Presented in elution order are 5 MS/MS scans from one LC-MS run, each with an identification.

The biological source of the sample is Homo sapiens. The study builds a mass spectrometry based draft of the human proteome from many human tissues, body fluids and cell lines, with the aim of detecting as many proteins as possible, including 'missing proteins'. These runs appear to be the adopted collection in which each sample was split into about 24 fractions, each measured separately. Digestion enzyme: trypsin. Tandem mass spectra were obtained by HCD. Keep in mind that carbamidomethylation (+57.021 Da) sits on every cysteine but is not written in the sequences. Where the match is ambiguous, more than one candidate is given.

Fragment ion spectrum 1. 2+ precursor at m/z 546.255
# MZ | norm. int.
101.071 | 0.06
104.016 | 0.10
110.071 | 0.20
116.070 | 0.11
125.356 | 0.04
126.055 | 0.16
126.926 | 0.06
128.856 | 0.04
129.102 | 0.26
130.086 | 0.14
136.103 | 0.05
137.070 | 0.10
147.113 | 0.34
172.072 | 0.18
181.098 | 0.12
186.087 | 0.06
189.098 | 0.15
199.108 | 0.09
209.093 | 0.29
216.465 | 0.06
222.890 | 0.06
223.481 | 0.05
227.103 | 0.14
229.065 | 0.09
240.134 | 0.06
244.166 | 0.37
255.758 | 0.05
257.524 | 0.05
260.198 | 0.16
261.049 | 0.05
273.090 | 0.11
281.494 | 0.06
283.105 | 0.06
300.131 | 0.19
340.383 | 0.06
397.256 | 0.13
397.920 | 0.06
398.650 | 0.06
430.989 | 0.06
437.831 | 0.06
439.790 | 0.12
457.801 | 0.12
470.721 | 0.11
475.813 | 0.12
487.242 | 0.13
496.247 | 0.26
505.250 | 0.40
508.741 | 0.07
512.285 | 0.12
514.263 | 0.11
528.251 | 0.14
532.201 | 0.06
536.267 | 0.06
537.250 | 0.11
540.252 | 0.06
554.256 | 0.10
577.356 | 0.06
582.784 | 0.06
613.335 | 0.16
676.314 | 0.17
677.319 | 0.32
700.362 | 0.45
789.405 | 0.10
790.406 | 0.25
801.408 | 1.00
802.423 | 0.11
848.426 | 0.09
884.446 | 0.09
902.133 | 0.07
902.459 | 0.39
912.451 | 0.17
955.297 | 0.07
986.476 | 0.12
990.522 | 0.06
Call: [Acetyl]-M[Oxidation]TTSTDHLK
Conf.: very strong
Ions assigned:
y7 801.408
y6 700.362
y8 902.459
y1 147.113
y1-H2O 129.102
immonium H 110.071
y2 260.198
y5 613.335
b2-CH4SO 227.103
y1-NH3 130.086
y3 397.256
y4 512.285
precursor-H2O^2+ 537.250
b2-H2O 273.090
y8-H2O 884.446

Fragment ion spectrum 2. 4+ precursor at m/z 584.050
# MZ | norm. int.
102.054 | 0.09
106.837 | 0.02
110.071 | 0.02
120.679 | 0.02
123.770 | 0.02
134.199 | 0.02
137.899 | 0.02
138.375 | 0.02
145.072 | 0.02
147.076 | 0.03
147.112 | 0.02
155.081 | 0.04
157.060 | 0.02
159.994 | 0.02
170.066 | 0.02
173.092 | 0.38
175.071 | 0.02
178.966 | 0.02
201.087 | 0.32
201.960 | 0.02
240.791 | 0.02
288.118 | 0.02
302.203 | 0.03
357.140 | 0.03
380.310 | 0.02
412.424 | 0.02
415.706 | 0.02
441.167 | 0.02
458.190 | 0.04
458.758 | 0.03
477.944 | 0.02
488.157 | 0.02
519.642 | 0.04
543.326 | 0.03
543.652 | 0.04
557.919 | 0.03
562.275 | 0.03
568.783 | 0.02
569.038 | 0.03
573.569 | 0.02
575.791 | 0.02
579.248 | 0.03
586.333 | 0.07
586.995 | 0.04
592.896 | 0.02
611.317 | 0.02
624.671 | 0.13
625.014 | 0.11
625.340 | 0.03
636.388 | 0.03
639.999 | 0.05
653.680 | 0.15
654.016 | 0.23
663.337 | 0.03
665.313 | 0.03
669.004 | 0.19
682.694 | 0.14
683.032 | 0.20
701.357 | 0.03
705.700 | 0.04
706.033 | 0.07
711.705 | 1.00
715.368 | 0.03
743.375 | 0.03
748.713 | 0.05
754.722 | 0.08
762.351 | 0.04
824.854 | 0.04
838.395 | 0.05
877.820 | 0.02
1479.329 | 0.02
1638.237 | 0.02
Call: AESSSDEAVADTSRRVGGALARK
Conf.: strong
Ions assigned:
y21^3+ 711.705
a2 173.092
b2 201.087
y19^3+ iso1 654.016
y20^3+ iso1 683.032
y19^3+ 653.680
y20^3+ 682.694
y18^3+ 624.671
immonium E 102.054
y22^3+ 754.722
y17^3+ 586.333
y15^3+ 519.642
int SS-CO 147.076
y12^2+ 636.388
b4-H2O 357.140
y16^3+ 543.326
int SS 175.071
b3 288.118
int SS-H2O 157.060
y1 147.112

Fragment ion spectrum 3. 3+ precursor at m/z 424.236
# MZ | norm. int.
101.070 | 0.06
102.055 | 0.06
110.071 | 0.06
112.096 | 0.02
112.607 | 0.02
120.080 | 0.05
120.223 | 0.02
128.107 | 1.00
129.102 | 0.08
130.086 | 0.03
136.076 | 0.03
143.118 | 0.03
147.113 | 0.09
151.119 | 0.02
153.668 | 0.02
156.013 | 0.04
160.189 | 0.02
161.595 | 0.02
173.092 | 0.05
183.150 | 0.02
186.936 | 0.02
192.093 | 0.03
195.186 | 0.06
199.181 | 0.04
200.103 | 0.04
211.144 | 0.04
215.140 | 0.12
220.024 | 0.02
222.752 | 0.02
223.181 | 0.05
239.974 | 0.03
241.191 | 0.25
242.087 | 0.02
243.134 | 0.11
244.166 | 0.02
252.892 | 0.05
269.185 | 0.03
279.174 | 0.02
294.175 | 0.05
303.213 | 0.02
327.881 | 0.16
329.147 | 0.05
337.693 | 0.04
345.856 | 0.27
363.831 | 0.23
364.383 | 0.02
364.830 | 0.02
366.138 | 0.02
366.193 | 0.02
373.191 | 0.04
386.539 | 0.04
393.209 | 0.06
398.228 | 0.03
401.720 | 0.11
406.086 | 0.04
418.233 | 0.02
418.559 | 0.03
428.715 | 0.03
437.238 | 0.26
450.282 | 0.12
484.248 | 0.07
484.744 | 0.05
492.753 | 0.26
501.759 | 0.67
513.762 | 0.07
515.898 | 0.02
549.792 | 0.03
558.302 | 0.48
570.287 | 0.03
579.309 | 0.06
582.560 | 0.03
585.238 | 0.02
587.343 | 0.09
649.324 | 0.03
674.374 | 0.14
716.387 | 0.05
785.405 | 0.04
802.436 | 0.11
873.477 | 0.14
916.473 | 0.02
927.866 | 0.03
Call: [Acetyl]-LLEAQSHFRK
Conf.: very strong
Ions assigned:
a1 128.107
y8^2+ 501.759
y9^2+ 558.302
y7^2+ 437.238
y8-H2O^2+ 492.753
a2 241.191
y7 873.477
y5 674.374
int LE-CO 215.140
y3 450.282
y6^2+ 401.720
int LE 243.134
y6 802.436
y1 147.113
y4 587.343
y1-H2O 129.102
immonium Q 101.070
immonium E 102.055
b5-H2O 579.309
immonium H 110.071
y6-NH3^2+ 393.209
int EAQ 329.147
immonium F 120.080
y4^2+ 294.175
b8^2+ 484.744
int AQ 200.103
y5^2+ 337.693
y6-NH3 785.405
y9-NH3^2+ 549.792
b3 398.228
y1-NH3 130.086
b2 269.185
precursor-NH3^3+ 418.559
precursor-H2O^3+ 418.233
y2 303.213

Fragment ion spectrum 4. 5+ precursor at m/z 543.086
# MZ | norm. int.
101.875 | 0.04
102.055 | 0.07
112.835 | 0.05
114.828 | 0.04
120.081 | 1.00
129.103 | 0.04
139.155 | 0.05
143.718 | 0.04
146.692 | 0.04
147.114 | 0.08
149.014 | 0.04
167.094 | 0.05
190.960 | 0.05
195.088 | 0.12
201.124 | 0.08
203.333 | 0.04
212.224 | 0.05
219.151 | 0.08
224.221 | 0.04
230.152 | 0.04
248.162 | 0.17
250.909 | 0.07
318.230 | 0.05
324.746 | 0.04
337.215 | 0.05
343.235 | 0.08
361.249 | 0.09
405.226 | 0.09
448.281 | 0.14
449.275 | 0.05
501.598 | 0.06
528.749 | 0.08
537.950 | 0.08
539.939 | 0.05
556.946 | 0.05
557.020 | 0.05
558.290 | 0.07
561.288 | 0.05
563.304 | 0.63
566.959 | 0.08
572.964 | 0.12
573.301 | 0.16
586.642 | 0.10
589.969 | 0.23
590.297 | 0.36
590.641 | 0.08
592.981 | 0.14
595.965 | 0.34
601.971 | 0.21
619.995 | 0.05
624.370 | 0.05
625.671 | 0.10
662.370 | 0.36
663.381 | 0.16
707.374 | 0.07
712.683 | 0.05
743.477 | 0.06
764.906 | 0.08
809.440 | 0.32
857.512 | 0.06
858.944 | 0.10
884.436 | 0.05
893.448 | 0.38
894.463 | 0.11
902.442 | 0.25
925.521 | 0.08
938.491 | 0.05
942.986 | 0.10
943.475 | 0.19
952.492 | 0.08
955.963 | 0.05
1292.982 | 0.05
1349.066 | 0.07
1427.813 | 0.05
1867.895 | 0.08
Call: VTGPRLVSN[Deamidated]HSLHETSSVFVDSLTK
Conf.: very strong
Ions assigned:
immonium F 120.081
y5 563.304
b17-H2O^2+ 893.448
y6 662.370
y7 809.440
b17^2+ 902.442
b17^3+ 601.971
b18-NH3^2+ 943.475
y2 248.162
b16^3+ iso1 573.301
y4 448.281
b16^3+ 572.964
b16^2+ 858.944
b18-H2O^2+ 942.986
y3 361.249
y7^2+ 405.226
y3-H2O 343.235
b2 201.124
b9 925.521
y1 147.114
b14^2+ 764.906
immonium E 102.055
y1-H2O 129.103
a3 230.152

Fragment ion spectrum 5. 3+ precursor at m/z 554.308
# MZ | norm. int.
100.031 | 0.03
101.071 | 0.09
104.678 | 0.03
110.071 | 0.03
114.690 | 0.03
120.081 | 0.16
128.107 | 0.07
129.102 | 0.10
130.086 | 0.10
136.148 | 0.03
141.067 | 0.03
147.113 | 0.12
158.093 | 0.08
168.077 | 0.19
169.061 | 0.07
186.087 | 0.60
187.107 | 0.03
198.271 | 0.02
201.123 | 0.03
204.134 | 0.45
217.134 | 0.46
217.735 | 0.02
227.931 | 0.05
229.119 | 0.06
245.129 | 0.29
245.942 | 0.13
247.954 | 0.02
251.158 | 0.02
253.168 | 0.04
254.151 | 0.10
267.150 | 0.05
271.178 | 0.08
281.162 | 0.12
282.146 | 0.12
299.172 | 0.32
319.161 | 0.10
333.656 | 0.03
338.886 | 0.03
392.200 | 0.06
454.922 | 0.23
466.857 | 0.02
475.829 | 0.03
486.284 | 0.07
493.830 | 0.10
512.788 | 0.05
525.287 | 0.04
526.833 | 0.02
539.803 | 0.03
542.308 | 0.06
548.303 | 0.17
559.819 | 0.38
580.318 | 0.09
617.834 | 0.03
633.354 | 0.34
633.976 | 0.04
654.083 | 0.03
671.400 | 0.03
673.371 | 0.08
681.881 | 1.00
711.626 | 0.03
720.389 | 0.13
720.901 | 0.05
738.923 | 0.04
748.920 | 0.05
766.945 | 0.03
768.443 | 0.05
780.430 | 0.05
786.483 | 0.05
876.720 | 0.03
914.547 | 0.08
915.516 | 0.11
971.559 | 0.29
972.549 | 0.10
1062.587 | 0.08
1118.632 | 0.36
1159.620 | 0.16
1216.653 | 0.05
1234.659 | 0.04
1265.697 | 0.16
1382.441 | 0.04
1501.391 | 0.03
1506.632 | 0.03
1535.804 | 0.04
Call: QGIPFFGQVRLVDGK
Conf.: very strong
Ions assigned:
y12^2+ 681.881
b2 186.087
int PF-CO 217.134
y2 204.134
y10^2+ 559.819
y10 1118.632
y11^2+ 633.354
b3 299.172
int PF 245.129
y9 971.559
y12^3+ 454.922
b2-H2O 168.077
precursor-H2O^3+ 548.303
immonium F 120.081
y11 1265.697
b13-H2O^2+ 720.389
y1 147.113
b3-H2O 281.162
b3-NH3 282.146
y3 319.161
y1-NH3 130.086
y1-H2O 129.102
a1 101.071
a2 158.093
a3 271.178
y12-NH3^2+ 673.371
y8 914.547
y9^2+ 486.284
b2-NH3 169.061
int PFF 392.200
y7 786.483
b5-H2O 525.287
y2-NH3 187.107